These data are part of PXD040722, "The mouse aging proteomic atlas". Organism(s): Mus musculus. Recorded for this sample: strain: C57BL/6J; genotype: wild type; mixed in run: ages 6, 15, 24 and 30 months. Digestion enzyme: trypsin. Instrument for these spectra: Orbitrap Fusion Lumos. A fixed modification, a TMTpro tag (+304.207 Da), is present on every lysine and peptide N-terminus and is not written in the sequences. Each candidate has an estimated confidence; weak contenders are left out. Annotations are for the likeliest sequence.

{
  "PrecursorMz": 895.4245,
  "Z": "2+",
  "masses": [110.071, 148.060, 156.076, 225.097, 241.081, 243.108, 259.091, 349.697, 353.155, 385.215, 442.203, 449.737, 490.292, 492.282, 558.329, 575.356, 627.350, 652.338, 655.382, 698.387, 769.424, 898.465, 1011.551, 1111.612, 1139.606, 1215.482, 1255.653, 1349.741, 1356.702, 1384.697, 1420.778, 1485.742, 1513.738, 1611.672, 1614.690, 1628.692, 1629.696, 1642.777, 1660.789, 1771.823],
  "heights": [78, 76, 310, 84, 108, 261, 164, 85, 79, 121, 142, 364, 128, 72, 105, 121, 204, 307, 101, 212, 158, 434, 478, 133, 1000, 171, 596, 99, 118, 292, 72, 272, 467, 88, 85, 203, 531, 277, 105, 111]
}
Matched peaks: 148.06 [y1 +E], 1215.48 [y10], 575.36 [b2 +NR], 1255.65 [b8], 1384.70 [b9 +E], 1513.74 [b10 +E], 1642.78 [b11 +E], 259.09 [y2-18], 558.33 [b2-17], 655.38 [b3-17], 1356.70 [a9], 1485.74 [a10]
Shortlist:
* NRPPLEEDEEEE: 0.90
Chemical formula: C68[13C]7H117N17[15N]2O31
Theoretical neutral mass: 1788.8338 Da
Matched intensity: 31%
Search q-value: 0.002
Protein match: Integrin alpha-IIb (Itga2b, Q9QUM0)
Species: Mus musculus
Measured neutral mass: 1788.834 Da
Order not shown by the fragments: N1-R2, P3-D8